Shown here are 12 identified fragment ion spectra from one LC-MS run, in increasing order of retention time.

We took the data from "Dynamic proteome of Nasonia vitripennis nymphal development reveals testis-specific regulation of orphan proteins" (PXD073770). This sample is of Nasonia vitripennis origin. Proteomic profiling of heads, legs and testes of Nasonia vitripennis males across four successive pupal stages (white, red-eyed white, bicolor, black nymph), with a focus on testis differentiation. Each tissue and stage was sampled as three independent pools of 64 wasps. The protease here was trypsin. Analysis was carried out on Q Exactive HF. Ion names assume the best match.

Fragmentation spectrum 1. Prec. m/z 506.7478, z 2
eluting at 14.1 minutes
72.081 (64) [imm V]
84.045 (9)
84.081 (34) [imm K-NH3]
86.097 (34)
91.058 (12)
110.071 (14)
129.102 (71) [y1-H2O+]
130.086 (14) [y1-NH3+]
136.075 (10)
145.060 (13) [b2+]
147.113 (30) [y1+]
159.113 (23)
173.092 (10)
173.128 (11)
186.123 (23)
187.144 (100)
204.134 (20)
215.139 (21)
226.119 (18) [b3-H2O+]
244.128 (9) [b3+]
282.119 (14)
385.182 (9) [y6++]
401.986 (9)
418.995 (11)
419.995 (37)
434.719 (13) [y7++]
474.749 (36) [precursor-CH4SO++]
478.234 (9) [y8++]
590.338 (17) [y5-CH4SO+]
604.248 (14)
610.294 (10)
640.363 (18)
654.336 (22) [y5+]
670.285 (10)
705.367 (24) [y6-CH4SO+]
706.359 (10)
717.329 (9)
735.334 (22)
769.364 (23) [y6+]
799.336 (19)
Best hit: GSVDGM[+15.9949]RFK
How sure: 99%
Calculated monoisotopic mass: 1011.4808 Da; Precursor error: +0.3 ppm; Intensity explained: 46%; Species: Nasonia vitripennis

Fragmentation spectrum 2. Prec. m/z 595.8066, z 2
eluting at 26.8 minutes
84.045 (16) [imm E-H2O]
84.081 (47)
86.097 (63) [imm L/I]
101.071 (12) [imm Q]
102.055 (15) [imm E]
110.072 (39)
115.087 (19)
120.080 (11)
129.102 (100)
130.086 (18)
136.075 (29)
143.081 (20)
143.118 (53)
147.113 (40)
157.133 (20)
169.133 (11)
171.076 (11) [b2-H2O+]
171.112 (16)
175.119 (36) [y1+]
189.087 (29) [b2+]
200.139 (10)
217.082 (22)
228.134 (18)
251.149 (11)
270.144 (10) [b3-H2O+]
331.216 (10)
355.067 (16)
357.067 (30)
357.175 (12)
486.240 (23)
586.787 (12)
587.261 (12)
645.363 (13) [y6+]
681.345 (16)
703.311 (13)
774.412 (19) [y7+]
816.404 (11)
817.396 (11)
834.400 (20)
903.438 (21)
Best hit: STVEESAALQR
How sure: 99%
Calculated monoisotopic mass: 1189.5939 Da; Precursor error: +4.0 ppm; Intensity explained: 25%

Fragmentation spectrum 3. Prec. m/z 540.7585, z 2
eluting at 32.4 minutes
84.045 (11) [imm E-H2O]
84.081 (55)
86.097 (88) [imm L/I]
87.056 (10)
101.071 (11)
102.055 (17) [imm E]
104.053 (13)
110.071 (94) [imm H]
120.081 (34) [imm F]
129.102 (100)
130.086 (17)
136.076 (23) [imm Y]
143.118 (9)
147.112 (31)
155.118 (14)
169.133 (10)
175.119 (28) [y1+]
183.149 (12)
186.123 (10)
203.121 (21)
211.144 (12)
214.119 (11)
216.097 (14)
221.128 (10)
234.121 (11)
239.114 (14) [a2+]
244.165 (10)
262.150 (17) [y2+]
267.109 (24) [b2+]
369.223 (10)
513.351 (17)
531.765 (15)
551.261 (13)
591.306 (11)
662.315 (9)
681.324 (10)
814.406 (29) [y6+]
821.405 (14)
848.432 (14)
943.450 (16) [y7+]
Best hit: HEYFLESR
How sure: 99%
Calculated monoisotopic mass: 1079.5036 Da; Precursor error: -1.1 ppm; Intensity explained: 44%

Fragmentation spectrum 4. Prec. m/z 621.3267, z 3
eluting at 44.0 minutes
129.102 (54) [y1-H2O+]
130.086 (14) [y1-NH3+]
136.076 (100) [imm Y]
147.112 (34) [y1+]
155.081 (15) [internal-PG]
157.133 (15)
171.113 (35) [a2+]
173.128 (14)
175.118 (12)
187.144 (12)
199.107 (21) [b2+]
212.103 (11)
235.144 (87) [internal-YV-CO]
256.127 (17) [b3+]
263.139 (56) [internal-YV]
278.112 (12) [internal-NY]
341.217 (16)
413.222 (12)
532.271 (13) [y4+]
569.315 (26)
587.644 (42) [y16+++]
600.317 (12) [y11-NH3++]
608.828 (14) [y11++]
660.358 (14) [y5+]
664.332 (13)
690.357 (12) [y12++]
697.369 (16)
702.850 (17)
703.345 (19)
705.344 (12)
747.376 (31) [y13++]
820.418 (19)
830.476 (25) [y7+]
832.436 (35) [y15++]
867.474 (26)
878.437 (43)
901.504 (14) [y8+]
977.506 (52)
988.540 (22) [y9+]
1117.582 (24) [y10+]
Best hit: TPGINYVESAGLKEQQK
How sure: 99%
Calculated monoisotopic mass: 1860.9581 Da; Precursor error: +0.1 ppm; Intensity explained: 68%

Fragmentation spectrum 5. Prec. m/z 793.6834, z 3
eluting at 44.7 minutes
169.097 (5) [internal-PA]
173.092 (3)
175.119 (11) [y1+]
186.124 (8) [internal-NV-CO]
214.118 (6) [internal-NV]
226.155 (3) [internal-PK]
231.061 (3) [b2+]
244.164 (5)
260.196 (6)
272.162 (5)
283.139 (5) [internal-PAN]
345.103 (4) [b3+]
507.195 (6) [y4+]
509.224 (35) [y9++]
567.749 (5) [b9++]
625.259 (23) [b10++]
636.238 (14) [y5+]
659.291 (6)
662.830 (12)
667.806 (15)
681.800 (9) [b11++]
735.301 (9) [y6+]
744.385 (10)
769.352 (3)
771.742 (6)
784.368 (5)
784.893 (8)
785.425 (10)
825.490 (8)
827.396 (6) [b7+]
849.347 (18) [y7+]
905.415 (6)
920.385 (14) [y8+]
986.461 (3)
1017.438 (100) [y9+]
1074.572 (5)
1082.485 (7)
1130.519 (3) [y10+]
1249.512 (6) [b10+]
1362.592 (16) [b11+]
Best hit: DDNPKKEFC[+57.0215]DIPANVEC[+57.0215]GDR
How sure: 99%
Calculated monoisotopic mass: 2378.0267 Da; Precursor error: +0.7 ppm; Intensity explained: 71%; Species: Nasonia vitripennis

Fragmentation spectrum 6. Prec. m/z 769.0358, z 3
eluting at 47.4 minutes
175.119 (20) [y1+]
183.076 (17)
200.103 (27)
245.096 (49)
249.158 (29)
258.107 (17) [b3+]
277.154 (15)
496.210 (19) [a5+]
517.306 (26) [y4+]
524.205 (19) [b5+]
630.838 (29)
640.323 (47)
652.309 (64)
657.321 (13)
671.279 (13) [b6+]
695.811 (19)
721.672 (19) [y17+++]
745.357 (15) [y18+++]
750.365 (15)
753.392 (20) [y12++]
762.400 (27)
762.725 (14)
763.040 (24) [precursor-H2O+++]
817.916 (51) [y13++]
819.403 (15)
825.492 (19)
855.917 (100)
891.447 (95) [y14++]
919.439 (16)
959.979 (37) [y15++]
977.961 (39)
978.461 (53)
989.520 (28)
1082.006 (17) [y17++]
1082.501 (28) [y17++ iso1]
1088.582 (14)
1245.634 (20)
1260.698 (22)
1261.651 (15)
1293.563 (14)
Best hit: AADEHFENLRQQYADTIQR
How sure: 90%
Calculated monoisotopic mass: 2304.0883 Da; Precursor error: -1.2 ppm; Intensity explained: 37%

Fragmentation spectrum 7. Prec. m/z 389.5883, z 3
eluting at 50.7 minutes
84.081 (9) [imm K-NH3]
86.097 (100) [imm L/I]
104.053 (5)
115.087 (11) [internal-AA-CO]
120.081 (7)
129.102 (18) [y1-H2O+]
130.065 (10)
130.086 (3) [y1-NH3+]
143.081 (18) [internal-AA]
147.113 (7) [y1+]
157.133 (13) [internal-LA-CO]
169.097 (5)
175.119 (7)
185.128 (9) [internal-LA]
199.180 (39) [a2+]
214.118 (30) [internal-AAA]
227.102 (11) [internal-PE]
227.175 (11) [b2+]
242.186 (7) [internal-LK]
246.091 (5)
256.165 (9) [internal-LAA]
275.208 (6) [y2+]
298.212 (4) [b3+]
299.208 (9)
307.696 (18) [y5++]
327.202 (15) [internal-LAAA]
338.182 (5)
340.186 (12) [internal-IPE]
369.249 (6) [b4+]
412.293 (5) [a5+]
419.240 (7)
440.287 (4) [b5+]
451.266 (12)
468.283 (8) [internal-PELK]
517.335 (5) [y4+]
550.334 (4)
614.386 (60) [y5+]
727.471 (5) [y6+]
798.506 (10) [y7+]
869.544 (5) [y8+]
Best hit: LLAAAIPELKK
How sure: 99%
Calculated monoisotopic mass: 1165.7434 Da; Precursor error: -0.3 ppm; Intensity explained: 86%; Species: Nasonia vitripennis

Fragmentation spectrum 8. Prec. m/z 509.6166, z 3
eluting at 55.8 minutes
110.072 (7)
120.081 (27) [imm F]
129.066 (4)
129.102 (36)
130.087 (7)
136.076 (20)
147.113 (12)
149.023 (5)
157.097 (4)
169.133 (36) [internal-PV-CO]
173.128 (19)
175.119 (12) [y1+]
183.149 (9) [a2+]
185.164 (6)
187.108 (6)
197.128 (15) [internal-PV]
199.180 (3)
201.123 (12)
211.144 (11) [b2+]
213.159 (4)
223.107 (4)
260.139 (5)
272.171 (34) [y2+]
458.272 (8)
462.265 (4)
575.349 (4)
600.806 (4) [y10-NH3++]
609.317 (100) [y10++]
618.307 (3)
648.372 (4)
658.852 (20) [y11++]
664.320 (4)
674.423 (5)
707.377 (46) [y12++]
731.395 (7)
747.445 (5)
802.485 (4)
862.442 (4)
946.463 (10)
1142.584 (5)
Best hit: IPVPIRDFTSEPR
How sure: 90%
Calculated monoisotopic mass: 1525.8253 Da; Precursor error: +1.8 ppm; Intensity explained: 59%; Species: Nasonia vitripennis

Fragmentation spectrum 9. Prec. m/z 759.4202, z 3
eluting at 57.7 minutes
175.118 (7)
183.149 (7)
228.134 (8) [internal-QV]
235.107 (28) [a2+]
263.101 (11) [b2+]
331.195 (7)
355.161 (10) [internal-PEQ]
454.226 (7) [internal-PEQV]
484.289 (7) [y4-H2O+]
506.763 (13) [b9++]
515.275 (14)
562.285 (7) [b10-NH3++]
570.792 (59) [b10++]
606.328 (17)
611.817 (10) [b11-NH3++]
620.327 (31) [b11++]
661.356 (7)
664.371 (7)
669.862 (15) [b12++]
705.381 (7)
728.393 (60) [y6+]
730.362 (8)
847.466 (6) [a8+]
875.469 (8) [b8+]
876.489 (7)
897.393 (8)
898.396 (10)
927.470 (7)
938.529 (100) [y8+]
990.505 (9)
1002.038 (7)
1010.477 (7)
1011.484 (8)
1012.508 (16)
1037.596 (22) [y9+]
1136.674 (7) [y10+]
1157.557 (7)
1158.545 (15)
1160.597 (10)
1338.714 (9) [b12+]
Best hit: DFTGNKIVHQVVPIPEQVQK
How sure: 90%
Calculated monoisotopic mass: 2275.2325 Da; Precursor error: +2.8 ppm; Intensity explained: 68%

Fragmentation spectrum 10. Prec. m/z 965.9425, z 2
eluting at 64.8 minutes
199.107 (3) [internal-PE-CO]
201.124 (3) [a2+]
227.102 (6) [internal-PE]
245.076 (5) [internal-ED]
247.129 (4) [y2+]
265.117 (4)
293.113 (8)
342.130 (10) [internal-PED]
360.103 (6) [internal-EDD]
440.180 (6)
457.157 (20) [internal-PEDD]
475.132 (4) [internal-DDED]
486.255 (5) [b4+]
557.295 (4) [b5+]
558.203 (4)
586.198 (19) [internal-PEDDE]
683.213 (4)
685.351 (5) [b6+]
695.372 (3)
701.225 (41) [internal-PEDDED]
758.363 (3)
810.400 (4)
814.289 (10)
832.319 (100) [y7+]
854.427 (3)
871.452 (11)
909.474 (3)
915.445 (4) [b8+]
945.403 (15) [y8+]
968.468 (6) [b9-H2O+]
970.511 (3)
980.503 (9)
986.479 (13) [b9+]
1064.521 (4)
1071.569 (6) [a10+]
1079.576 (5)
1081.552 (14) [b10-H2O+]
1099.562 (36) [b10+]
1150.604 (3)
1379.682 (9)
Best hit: DLKEAQETALPEDDEDL
How sure: 90%
Calculated monoisotopic mass: 1929.8691 Da; Precursor error: +0.7 ppm; Intensity explained: 77%; Species: Nasonia vitripennis

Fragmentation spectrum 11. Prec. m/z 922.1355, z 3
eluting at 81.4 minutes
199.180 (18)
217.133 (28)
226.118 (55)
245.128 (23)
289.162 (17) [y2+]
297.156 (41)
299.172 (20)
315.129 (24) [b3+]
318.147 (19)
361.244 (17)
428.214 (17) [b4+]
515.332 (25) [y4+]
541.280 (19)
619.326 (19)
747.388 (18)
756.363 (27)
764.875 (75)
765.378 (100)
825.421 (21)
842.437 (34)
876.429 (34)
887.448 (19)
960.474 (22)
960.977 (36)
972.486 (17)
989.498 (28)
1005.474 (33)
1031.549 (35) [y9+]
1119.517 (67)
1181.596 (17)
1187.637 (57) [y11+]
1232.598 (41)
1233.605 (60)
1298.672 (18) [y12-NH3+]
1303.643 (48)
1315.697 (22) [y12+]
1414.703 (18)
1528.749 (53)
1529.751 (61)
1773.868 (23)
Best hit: ANEILSTQYGAMAVQGVDNTSVLINR
How sure: 90%
Calculated monoisotopic mass: 2763.3861 Da; Precursor error: -0.5 ppm; Intensity explained: 16%

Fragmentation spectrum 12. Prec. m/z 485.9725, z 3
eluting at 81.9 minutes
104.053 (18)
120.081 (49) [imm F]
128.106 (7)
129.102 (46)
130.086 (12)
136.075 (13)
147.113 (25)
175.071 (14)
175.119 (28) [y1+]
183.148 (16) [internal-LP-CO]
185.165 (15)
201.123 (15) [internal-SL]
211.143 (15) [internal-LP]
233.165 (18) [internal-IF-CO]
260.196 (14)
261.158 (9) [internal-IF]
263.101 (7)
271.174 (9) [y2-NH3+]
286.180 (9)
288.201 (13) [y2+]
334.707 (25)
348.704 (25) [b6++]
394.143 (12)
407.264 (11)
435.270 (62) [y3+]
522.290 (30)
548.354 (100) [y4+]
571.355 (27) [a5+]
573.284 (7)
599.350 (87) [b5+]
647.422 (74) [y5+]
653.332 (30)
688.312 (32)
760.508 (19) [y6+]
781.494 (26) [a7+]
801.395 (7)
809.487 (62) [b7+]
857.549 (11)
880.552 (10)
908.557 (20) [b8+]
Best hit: LRESLPLVIFLR
How sure: 99%
Calculated monoisotopic mass: 1454.8973 Da; Precursor error: -1.1 ppm; Intensity explained: 66%; Species: Nasonia vitripennis